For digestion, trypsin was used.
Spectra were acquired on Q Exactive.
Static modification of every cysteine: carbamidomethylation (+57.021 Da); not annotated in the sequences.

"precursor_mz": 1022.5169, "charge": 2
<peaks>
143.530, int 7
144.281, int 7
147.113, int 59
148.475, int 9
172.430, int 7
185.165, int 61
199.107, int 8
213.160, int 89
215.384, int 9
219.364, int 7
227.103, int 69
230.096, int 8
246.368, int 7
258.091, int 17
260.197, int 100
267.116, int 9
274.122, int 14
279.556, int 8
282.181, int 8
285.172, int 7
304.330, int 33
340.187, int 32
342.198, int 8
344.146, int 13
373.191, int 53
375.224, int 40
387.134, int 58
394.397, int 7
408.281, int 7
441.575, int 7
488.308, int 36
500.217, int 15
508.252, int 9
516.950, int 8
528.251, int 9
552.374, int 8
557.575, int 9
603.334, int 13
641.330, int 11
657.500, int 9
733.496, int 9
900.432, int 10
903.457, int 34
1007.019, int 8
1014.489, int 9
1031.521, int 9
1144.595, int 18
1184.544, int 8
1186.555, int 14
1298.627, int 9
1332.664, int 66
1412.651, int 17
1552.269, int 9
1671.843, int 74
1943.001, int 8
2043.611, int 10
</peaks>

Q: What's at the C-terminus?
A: Lysine (K)

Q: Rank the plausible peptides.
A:
#1 VLCPELGMLQHYDIN(+0.98)LK | 99%

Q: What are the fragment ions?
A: 147.113 is y1 | 185.165 is a2 | 199.107 is internal-PE-CO | 213.160 is b2 | 227.103 is internal-PE | 230.096 is internal-CP-CO | 258.091 is internal-CP | 260.197 is y2 | 274.122 is internal-LC | 340.187 is internal-PEL | 344.146 is internal-DIN(+0.98) | 373.191 is b3 | 375.224 is y3 | 387.134 is internal-CPE | 488.308 is y4 | 500.217 is internal-LCPE | 528.251 is internal-PELGM | 603.334 is y5 | 641.330 is internal-PELGML | 900.432 is b8 | 903.457 is y7 | 1014.489 is y8-NH3 | 1031.521 is y8 | 1144.595 is y9 | 1332.664 is y11 | 1671.843 is y14

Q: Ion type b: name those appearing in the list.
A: b2, b3 and b8.